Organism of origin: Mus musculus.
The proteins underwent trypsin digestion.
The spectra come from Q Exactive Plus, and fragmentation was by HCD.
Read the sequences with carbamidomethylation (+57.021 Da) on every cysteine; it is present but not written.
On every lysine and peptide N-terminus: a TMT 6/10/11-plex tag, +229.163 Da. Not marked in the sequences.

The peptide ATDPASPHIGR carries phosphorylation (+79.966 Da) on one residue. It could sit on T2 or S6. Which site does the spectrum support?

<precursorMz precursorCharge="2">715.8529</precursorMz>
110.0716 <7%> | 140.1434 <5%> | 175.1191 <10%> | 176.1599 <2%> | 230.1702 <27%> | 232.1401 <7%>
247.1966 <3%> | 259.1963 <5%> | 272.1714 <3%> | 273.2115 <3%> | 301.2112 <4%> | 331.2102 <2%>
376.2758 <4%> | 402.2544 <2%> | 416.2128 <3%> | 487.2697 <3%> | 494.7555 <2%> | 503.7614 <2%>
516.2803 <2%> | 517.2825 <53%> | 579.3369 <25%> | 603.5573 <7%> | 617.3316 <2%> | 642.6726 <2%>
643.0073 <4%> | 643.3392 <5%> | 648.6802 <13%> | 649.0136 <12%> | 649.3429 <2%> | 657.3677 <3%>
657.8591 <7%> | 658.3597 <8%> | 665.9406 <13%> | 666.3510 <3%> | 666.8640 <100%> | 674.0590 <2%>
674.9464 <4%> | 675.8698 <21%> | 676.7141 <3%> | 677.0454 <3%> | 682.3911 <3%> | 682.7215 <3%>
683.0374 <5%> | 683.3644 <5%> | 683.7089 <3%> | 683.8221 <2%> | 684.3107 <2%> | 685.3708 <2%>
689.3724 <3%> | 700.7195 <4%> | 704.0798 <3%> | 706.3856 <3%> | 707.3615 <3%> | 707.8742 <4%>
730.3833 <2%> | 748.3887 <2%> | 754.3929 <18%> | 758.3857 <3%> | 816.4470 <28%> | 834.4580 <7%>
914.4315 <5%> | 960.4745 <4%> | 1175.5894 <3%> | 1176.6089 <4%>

Localized to S6: ATDPAS[Phospho]PHIGR. For b3 at 517.2825, b5 at 685.3708 and y8 at 914.4315, S6 gives a match and placement on T2 gives none.

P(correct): 99%
Ion assignments:
y1: 175.1191
y2: 232.1401
y5: 579.3369
y8: 914.4315
b1: 301.2112
b2: 402.2544
b3: 517.2825
b5: 685.3708
y8-98: 816.4470
b6-98: 754.3929
b8-98^2+: 494.7555
a1: 273.2115
precursor-98^2+: 666.8640
Imm-H: 110.0716
intact tag: 230.1702